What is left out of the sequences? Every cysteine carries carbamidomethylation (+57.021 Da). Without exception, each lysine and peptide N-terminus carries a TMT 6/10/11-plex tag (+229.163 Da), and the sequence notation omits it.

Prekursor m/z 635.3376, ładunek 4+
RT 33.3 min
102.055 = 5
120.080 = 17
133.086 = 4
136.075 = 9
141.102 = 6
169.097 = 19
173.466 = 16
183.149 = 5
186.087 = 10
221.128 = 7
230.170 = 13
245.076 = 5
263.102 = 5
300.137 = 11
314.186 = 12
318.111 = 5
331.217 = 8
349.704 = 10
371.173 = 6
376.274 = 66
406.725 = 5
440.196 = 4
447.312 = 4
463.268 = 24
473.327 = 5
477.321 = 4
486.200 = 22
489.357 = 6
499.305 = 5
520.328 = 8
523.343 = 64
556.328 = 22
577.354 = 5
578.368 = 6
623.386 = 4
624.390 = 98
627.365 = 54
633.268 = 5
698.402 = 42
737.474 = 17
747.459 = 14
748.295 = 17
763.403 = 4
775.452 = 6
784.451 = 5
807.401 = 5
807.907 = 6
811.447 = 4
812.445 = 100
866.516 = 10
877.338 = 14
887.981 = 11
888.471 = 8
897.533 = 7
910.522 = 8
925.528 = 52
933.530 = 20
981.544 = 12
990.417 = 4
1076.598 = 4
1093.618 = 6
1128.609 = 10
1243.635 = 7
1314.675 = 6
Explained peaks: y1 +K at 376.274 | y2 +F at 523.343 | y3 +T at 624.390 | y4 +I at 737.474 | y5 +E at 866.516 | y6 +D at 981.544 | y7 +F at 1128.609 | y8 +D at 1243.635 | y9 +A at 1314.675 | y12++ +PAM at 807.401 | b1 +T at 331.217 | b3 +PA at 499.305 | b4 +G at 556.328 | b5 +A at 627.365 | b6 +A at 698.402 | b7 +N at 812.445 | b8 +L at 925.528 | b10 +PA at 1093.618 | b10-NH3 at 1076.598 | a7 at 784.451 | a8 at 897.533 | internal PA-CO at 141.102 | internal PA at 169.097 | internal AN at 186.087 | internal DE at 245.076 | internal DF at 263.102 | internal PAM at 300.137 | internal MAD at 318.111 | internal PAMA at 371.173 | internal PAMAD at 486.200 | internal PAMADF at 633.268 | immonium E at 102.055 | immonium F at 120.080 | cleaved tag at 230.170 | y12++ isotope at 807.907
Best hit: TPAGAANLPAMADFDEITFK
Posterior probability: 99%
Elemental formula: C109[13C]8H182N24[15N]2O34S
Theoretical neutral mass: 2537.3242 Da
Precursor mass error: -1.1 ppm
Bond coverage: 17 of 19
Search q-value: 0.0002
Protein match: DM2 domain-containing protein (CTHT_0007300, G0RYN3)
Position in protein: 256-275
Protein's organism: Chaetomium thermophilum

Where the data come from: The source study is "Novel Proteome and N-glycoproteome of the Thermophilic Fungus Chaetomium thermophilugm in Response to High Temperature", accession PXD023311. Source organism: Thermochaetoides thermophila. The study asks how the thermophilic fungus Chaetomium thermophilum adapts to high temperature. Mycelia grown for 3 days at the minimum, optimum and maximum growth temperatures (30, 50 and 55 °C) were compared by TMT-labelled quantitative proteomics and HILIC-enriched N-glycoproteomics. Conditions of this sample: strain: CGMCC 3.17990; material: mycelium; medium: CCM medium; time: 3 days growth; temperature: 30, 50 and 55 °C mixed in one TMT set; fraction: 3. The digestion used trypsin. Setup: Q Exactive Plus, HCD.